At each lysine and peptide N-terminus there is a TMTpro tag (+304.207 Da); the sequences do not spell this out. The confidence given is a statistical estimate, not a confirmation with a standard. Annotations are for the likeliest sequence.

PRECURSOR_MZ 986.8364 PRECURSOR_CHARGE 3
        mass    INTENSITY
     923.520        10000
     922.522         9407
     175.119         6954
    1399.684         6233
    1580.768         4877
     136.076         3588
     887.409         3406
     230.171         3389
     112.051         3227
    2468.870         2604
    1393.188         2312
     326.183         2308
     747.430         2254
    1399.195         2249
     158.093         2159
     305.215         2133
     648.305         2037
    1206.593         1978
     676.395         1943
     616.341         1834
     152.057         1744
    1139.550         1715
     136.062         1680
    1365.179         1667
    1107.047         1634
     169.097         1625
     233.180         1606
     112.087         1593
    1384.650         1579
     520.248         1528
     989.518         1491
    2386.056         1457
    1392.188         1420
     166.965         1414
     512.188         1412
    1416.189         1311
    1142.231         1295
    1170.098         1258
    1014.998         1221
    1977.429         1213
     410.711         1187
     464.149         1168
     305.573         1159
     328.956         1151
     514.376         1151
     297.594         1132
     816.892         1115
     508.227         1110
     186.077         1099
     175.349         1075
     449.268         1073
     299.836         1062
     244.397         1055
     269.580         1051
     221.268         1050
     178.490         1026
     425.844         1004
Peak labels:
y1+ +R	175.119
y6+	520.248
y8+ +GA	648.305
y13+	1139.550
y16+ +SSA	1384.650
y18+ +PV	1580.768
b2+ +GS	449.268
b4+ +VQ	676.395
b5+ +A	747.430
b18++	989.518
y1-NH3+	158.093
imm(R-NH3)	112.087
imm(Y)	136.076
intact tag	305.215
Matches:
#1 GSVQAPSYGARPVSSAASVYAGAGGSGSR (fairly confident, 90%)
Modifications: only the fixed ones | Formula: C119[13C]7H201N37[15N]2O43 | Error: -1.4 ppm | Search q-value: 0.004 | Observed mass: 2957.487 Da | Order taken from the database: G1-S2, V3-Q4, P6-R11, P12-V13, S14-A16, A17-S18, V19-A21, G22-A23, G24-S28

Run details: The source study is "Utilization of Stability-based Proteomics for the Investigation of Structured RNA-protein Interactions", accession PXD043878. The specimen is from Homo sapiens. LNCaP nuclear lysates treated with RNA ligands; SPROX, TPP or triple helix pulldown; iFASP digestion, TMT 16-plex labelling, offline C18 cleanup; LC-MS/MS on Orbitrap Exploris 480. The sample: strain: LNCaP; material: nuclear lysate. Enzymatic digestion was performed using trypsin. Acquired on Orbitrap Exploris 480 with HCD.